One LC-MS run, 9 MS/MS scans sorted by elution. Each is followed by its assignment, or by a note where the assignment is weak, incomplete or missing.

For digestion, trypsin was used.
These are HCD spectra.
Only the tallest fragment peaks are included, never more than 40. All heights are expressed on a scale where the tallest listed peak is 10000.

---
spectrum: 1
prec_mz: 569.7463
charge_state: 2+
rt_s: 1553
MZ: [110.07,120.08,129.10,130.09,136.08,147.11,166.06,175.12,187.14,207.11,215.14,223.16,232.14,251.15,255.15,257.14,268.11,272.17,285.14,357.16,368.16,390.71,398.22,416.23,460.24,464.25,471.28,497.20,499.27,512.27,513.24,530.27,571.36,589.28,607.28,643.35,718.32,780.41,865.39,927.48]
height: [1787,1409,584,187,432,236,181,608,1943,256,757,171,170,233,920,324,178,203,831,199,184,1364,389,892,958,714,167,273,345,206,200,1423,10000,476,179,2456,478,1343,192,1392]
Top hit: EGSFEEPMGR (fairly confident, 90%)
Calculated monoisotopic mass: 1137.4761 Da | Bonds covered: 6 of 9
Explained peaks: 175.12 y1 +R, 232.14 y2 +G, 460.24 y4 +PM, 589.28 y5 +E, 718.32 y6 +E, 865.39 y7 +F, 120.08 F immonium

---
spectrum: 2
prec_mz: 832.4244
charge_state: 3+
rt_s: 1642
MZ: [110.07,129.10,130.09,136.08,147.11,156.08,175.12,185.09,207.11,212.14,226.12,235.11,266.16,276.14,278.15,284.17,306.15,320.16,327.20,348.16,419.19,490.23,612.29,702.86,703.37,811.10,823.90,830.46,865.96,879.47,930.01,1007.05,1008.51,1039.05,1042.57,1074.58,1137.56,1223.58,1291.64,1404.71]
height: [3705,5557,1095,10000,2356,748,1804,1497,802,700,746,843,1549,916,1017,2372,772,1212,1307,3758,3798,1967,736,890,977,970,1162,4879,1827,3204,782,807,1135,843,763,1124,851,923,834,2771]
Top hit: (ac)-AAYAAM(ox)KPTKPGLEEPQEQIHK (confident, 99%)
Calculated monoisotopic mass: 2494.2526 Da | Bonds covered: 12 of 21
Explained peaks: 147.11 y1 +K, 284.17 y2 +H, 879.47 y7, 1008.51 y8 +E, 1137.56 y9 +E, 1404.71 y12 +PGL, 702.86 y12(2+), 865.96 y15(2+) +PTK, 930.01 y16(2+) +K, 1039.05 y18(2+) +AM(ox), 1074.58 y19(2+) +A, 185.09 b2 +(ac)-AA, 348.16 b3 +Y, 419.19 b4 +A, 490.23 b5 +A, 129.10 y1-H2O, 130.09 y1-NH3, 266.16 y2-H2O, 1007.05 y18-CH4SO(2+), 1042.57 y19-CH4SO(2+), 320.16 a3, 811.10 parent-CH4SO(3+), 207.11 internal AY-CO, 226.12 internal PQ, 235.11 internal AY, 276.14 internal M(ox)K, 306.15 internal AYA, 327.20 internal KPT, 110.07 H immonium, 136.08 Y immonium, 703.37 y12(2+) 13C

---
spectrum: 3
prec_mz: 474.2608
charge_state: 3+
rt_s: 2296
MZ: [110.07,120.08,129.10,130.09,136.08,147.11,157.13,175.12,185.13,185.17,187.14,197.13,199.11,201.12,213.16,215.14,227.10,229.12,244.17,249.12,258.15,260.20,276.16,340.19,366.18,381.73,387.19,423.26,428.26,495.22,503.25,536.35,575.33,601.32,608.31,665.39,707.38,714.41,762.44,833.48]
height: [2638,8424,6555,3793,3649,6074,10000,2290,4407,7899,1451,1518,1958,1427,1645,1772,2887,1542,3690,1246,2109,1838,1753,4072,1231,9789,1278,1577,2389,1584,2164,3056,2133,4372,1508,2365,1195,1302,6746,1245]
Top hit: LVEIDHLPVEEK (fairly confident, 90%)
Calculated monoisotopic mass: 1419.7609 Da | Bonds covered: 5 of 11
Explained peaks: 147.11 y1 +K, 276.16 y2 +E, 601.32 y5 +PVE, 714.41 y6 +L, 213.16 b2 +LV, 707.38 b6, 129.10 y1-H2O, 130.09 y1-NH3, 258.15 y2-H2O, 387.19 y3-H2O, 185.17 a2, 366.18 internal IDH, 495.22 internal EIDH, 110.07 H immonium
Probably mixed in: IAPELYLK [z=2] - 185.13 b2, 260.20 y2, 423.26 y3, 536.35 y4, 665.39 y5, 762.44 y6, 833.48 y7

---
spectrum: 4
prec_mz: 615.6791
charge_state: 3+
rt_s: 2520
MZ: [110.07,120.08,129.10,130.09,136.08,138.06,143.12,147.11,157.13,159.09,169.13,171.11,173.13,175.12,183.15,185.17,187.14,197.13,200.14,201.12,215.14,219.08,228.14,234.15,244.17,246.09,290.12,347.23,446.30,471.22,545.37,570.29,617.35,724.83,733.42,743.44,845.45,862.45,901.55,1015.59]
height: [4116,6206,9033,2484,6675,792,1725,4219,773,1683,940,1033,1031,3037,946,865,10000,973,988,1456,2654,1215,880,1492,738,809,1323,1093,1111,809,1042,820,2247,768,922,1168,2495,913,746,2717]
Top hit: KVESLIAELETVKEEK (tentative, 60%)
Explained peaks: 147.11 y1 +K, 733.42 y6, 862.45 y7 +E, 129.10 y1-H2O, 130.09 y1-NH3

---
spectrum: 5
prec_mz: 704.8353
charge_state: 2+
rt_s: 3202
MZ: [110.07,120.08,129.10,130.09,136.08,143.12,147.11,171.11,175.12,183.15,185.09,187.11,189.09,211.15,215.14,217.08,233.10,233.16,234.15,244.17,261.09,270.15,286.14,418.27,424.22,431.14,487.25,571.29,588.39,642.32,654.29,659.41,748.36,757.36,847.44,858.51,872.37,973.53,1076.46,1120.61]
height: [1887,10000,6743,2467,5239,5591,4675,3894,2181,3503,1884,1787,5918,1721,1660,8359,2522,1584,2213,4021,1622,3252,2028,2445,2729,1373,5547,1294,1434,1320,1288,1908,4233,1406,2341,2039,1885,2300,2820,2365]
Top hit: EMMGLVGGFPGGEK (fairly confident, 90%)
Calculated monoisotopic mass: 1407.6527 Da | Bonds covered: 5 of 13
Explained peaks: 147.11 y1 +K, 487.25 y5, 748.36 y8 +GGF, 847.44 y9 +V, 424.22 y9(2+), 261.09 b2 +EM, 129.10 y1-H2O, 130.09 y1-NH3, 431.14 b4-H2O, 233.10 a2, 120.08 F immonium

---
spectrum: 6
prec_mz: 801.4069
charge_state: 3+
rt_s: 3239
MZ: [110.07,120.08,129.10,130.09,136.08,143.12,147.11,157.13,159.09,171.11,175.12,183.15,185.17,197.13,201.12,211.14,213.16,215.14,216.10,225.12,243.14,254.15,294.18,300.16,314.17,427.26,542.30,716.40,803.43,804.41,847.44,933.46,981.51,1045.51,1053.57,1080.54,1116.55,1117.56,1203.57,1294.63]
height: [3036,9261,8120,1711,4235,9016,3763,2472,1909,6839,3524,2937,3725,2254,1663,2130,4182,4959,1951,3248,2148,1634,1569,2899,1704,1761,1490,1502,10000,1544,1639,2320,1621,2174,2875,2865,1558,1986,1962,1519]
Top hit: ELAEQIAKDPAFNQMAEQLQK (fairly confident, 90%)
Calculated monoisotopic mass: 2401.1948 Da | Bonds covered: 5 of 20
Explained peaks: 147.11 y1 +K, 716.40 y6, 847.44 y7 +M, 1080.54 y19(2+), 243.14 b2 +EL, 314.17 b3 +A, 129.10 y1-H2O, 130.09 y1-NH3, 225.12 b2-H2O, 215.14 a2, 120.08 F immonium
Probably mixed in: AVETSANELM(ox)TFFK [z=2] - 171.11 b2, 294.18 y2, 300.16 b3, 542.30 y4, 1045.51 y8, 1116.55 y9, 1203.57 y10

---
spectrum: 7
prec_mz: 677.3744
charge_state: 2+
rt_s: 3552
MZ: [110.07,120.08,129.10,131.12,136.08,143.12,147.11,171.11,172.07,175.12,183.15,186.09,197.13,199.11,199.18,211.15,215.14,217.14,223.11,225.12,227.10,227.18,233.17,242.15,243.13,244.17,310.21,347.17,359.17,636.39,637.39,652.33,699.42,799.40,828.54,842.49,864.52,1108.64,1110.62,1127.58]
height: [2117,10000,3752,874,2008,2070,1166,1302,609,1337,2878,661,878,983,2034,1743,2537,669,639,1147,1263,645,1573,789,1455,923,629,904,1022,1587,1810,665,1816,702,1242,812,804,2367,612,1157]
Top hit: LLGSALFGVGEYK (fairly confident, 90%)
Calculated monoisotopic mass: 1352.7340 Da | Bonds covered: 4 of 12
Explained peaks: 147.11 y1 +K, 652.33 y6, 799.40 y7 +F, 1127.58 y11, 227.18 b2 +LL, 129.10 y1-H2O, 199.18 a2, 120.08 F immonium, 136.08 Y immonium

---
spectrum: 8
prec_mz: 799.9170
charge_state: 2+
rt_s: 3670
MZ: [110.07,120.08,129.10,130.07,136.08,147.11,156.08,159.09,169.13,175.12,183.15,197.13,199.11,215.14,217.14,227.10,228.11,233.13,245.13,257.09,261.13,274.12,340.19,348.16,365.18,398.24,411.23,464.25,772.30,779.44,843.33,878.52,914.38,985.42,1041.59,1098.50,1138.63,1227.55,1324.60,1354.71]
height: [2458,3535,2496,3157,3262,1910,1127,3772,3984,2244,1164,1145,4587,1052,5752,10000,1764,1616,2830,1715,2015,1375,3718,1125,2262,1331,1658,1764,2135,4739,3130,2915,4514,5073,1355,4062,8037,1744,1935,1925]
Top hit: IMTDPYVGSLTFVR (fairly confident, 90%)
Calculated monoisotopic mass: 1597.8174 Da | Bonds covered: 6 of 13
Explained peaks: 175.12 y1 +R, 779.44 y7, 878.52 y8 +V, 1041.59 y9 +Y, 1138.63 y10 +P, 1354.71 y12 +TD, 245.13 b2 +IM, 217.14 a2, 120.08 F immonium, 136.08 Y immonium

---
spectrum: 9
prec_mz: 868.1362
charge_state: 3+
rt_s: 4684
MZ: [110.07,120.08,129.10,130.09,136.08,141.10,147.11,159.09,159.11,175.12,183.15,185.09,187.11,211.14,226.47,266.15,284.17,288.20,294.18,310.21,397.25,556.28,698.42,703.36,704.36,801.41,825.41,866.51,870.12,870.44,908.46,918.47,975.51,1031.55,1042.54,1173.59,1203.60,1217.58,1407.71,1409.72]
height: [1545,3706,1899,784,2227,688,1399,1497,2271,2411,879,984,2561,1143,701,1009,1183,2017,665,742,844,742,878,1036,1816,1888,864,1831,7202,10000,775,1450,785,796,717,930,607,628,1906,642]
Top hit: SVAPSVLLSVLEPHMQLPSDVDLR (fairly confident, 90%)
Calculated monoisotopic mass: 2601.3836 Da | Bonds covered: 11 of 23
Explained peaks: 175.12 y1 +R, 288.20 y2 +L, 704.36 y6, 801.41 y7 +P, 1042.54 y9 +QL, 1173.59 y10 +M, 1407.71 y12 +PH, 825.41 y14(2+) +LE, 918.47 y16(2+) +SV, 1031.55 y18(2+) +LL, 187.11 b2 +SV, 159.11 a2, 397.25 internal PSVL, 110.07 H immonium